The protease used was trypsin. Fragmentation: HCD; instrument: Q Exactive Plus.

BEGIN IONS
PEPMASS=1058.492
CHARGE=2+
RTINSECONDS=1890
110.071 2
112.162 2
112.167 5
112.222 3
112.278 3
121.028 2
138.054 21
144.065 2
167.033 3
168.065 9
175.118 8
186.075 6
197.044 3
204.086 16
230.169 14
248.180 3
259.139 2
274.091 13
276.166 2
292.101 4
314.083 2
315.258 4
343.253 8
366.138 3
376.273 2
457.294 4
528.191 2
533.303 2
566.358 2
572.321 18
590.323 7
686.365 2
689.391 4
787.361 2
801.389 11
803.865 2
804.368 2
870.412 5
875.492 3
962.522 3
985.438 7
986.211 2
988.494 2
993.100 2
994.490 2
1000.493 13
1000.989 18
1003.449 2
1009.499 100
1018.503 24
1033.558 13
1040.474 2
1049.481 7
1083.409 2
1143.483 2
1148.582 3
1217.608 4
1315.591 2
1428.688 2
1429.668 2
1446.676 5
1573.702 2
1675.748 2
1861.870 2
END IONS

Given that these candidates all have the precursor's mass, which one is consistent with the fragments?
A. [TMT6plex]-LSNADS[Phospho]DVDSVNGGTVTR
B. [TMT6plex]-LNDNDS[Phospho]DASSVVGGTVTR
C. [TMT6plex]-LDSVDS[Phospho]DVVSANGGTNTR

Option B.

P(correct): 0.99
Matched peaks: 1009.499 (p-H3PO4++); 572.321 (b3); 230.169 (cleaved tag); 1033.558 (y11); 801.389 (b5); 175.118 (y1); 343.253 (b1); 1049.481 (p-H2O++); 590.323 (y6); 985.438 (b7-H3PO4); 1446.676 (y15-H3PO4); 870.412 (b6-H3PO4); 1217.608 (y13-H3PO4); 315.258 (a1); 689.391 (y7); 457.294 (b2); 1148.582 (y12); 962.522 (y10); 875.492 (y9); 1083.409 (b7); 1315.591 (y13); 1675.748 (y17-H3PO4); 686.365 (b4); 276.166 (y2); 533.303 (y5); 259.139 (y2-NH3)